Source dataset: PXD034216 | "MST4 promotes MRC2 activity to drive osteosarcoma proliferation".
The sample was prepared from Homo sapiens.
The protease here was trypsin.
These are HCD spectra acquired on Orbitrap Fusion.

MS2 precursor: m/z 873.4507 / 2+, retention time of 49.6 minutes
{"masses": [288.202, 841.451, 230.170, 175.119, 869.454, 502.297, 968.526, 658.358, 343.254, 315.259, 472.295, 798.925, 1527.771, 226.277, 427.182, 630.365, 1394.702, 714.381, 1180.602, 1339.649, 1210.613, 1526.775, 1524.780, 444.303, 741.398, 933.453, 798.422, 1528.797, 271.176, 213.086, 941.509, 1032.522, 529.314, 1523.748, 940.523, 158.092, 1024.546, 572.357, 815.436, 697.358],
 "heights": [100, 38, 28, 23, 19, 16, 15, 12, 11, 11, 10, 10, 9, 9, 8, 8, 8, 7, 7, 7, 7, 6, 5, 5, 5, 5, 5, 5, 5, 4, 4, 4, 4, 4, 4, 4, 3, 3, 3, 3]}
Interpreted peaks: y1 +R at 175.119 | y2 +I at 288.202 | y4 +VD at 502.297 | y6 +PD at 714.381 | y8 +QV at 941.509 | b1 +[+229.1629]-I at 343.254 | b2 +E at 472.295 | b3 +G at 529.314 | b4 +E at 658.358 | b6 +M[+15.9949]Q at 933.453 | b7 +V at 1032.522 | y1-NH3 at 158.092 | y2-NH3 at 271.176 | y9-CH4SO at 1024.546 | y12-CH4SO at 1339.649 | b5-CH4SO at 741.398 | b6-CH4SO at 869.454 | b7-CH4SO at 968.526 | b9-CH4SO at 1180.602 | b11-CH4SO at 1394.702 | a1 at 315.259 | a2 at 444.303 | a4 at 630.365 | precursor-CH4SO²⁺ at 841.451 | int. PD at 213.086 | int. PDVD at 427.182 | tag ion at 230.170
Peptide call: [+229.1629]-IEGEM[+15.9949]QVPDVDIR, probability 0.99
Modified residues: a TMT 6/10/11-plex tag on the N-terminus and oxidation on M5
Elemental formula: C71[13C]4H125N18[15N]O26S
Backbone bonds with an ion: 10 of 12
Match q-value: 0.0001
Neutral mass: 1744.887 Da
Order not shown by the fragments: P8-D9, V10-D11